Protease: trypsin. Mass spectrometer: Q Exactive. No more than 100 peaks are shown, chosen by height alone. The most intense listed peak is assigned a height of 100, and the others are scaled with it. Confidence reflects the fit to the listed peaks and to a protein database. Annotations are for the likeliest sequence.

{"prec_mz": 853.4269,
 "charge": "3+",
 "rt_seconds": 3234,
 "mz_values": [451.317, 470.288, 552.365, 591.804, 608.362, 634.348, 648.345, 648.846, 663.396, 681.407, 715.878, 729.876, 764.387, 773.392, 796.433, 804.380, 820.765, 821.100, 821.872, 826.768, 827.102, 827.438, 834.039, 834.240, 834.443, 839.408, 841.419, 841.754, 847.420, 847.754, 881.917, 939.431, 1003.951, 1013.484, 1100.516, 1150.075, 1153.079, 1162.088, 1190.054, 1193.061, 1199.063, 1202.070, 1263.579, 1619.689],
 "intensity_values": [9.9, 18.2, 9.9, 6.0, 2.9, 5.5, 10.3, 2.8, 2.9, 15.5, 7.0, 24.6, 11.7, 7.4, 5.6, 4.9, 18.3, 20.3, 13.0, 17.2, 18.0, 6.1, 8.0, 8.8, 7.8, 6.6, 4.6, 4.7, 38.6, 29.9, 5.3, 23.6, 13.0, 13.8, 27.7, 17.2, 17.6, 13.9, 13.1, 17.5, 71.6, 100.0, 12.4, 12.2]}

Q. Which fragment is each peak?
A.
451.317,y1
470.288,b3^2
552.365,y2
591.804,b4^2
648.345,b5^2
648.846,b5^2 13C
663.396,y3-H2O
681.407,y3
729.876,b6^2
764.387,b7-H2O^2
773.392,b7^2
796.433,y4
820.765,parent-H3PO4^3
821.100,parent-H3PO4^3 13C
847.420,parent-H2O^3
847.754,parent-H2O^3 13C
881.917,b9^2
939.431,b10^2
1003.951,b11^2
1013.484,y6
1100.516,y7
1263.579,y8
1619.689,y10

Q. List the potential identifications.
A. [+304.2071]-K[+304.2071]SDY[+79.9663]LYSC[+57.0215]GDETK[+304.2071]
Estimated probability: 0.99

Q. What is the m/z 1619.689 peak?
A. m/z 1619.689 is y10: the last 10 residues (YLYSCGDETK), charge 1+.

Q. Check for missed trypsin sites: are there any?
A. missed=1; after K1.

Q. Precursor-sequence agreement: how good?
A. -0.2 ppm, based on a calculated m/z of 853.4270.

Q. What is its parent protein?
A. Sprouty-related, EVH1 domain-containing protein 1 (SPRED1, Q7Z699), residues 289 to 301.